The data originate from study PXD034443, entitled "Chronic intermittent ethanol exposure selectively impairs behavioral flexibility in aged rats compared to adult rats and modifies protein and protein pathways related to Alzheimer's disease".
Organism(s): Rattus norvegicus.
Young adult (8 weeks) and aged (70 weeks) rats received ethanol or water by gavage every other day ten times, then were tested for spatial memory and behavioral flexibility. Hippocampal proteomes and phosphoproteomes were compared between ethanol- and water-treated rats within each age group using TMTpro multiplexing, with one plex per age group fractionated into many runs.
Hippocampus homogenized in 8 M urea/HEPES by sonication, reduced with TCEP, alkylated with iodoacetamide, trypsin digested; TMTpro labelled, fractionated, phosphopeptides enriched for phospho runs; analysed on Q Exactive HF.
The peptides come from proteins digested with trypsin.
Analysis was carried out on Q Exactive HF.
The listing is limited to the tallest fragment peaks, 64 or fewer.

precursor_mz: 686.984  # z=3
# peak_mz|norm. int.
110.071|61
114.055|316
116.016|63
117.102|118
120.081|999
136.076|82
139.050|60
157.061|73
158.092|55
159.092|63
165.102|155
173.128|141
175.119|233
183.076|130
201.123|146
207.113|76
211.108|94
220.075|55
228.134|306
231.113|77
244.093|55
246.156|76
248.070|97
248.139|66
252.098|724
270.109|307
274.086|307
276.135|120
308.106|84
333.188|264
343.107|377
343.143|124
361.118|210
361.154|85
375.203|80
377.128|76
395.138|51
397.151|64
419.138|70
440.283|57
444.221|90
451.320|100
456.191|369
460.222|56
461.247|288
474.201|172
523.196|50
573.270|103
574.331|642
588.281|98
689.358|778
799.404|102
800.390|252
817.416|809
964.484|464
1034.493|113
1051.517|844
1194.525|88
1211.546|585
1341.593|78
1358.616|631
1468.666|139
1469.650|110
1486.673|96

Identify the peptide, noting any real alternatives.
(ac)-AC(cam)SIVQFC(cam)SFQDLQSAR (confident, 99%)

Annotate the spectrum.
114.055: b1
120.081: Imm-F
158.092: y1-NH3
173.128: int. SI-CO
175.119: y1
201.123: int. SI
220.075: int. C(cam)S-CO
228.134: int. VQ
244.093: int. QD
246.156: y2
248.070: int. C(cam)S
248.139: int. QF-CO
274.086: b2
276.135: int. QF
308.106: int. FC(cam)
333.188: y3
343.107: b3-H2O
343.143: int. C(cam)SI-H2O
361.118: b3
361.154: int. C(cam)SI
375.203: int. VQF
377.128: int. FC(cam)S-H2O
395.138: int. FC(cam)S
444.221: y4-NH3
456.191: b4-H2O
460.222: int. C(cam)SIV
461.247: y4
474.201: b4
523.196: int. QFC(cam)S
573.270: b5
574.331: y5
689.358: y6
799.404: y7-H2O
800.390: y7-NH3
817.416: y7
964.484: y8
1034.493: y9-NH3
1051.517: y9
1194.525: y10-NH3
1211.546: y10
1341.593: y11-NH3
1358.616: y11
1468.666: y12-H2O
1469.650: y12-NH3
1486.673: y12

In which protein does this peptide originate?
Rab3 GTPase-activating protein non-catalytic subunit (Rab3gap2, Q5U1Z0), residues 2 to 18; the same sequence is also encoded elsewhere (other genes: 1).

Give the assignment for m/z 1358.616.
m/z 1358.616: y11, the last 11 residues (FCSFQDLQSAR), charge 1+.